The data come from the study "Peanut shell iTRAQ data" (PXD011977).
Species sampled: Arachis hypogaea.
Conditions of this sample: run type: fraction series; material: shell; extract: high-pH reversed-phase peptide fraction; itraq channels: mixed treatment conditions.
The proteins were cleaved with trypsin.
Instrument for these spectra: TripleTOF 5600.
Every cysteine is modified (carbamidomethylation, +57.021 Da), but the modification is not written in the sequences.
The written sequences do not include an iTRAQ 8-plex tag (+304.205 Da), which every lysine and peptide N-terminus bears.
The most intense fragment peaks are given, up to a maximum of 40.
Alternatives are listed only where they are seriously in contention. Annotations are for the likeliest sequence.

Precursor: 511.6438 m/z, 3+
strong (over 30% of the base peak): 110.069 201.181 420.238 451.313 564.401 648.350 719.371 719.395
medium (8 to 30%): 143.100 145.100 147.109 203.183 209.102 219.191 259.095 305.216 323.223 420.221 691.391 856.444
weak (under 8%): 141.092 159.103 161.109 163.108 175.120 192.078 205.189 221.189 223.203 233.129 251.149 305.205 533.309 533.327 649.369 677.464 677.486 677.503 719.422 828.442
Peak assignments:
* 110.07 = H immonium
* 209.10 = internal AH
* 251.15 = internal HL
* 420.24 = b1
* 451.31 = y1
* 533.33 = b2
* 564.40 = y2
* 648.35 = b3
* 677.49 = y3
* 856.44 = b5
Best candidate: DIDAHLLK
Chance of being right: 90%
Competing matches: DIDAHLIK [5%]
Formula: C55[13C]14H117N17[15N]2O19; Theoretical neutral mass: 1531.9184 Da; Error: -5.7 ppm; Intensity explained: 51%; Bonds covered: 6 of 7; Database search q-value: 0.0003; Neutral mass: 1531.910 Da; Residues whose order the peaks leave open: A4-H5